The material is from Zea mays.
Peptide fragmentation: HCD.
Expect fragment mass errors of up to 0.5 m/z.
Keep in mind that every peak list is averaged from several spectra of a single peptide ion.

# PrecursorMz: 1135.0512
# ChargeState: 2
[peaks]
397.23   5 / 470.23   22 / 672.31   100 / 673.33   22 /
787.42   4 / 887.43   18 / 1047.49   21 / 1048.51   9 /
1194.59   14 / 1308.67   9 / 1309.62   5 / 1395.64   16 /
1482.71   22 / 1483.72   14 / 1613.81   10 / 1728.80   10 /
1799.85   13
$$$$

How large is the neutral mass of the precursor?
Multiplying (m/z − 1.00728) by 2 gives a neutral mass of 2268.088 Da.

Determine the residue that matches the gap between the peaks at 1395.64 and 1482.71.
The gap comes to 87.07. The residue that fits is serine (S), residue mass 87.03.

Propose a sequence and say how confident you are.
SGILVADMSSNFC(+57.02)SKPVDVSR
Est. probability: 99%
Alternatives: nothing close

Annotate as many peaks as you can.
y6 672.31, y8 887.43, y9 1047.49, y10 1194.59, y11 1308.67, y12 1395.64, y13 1482.71, y14 1613.81, y15 1728.80, y16 1799.85, b5 470.23, b8 787.42, y6 M+1 673.33, y9 M+1 1048.51, y11 M+1 1309.62, y13 M+1 1483.72

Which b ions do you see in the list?
b5 and b8.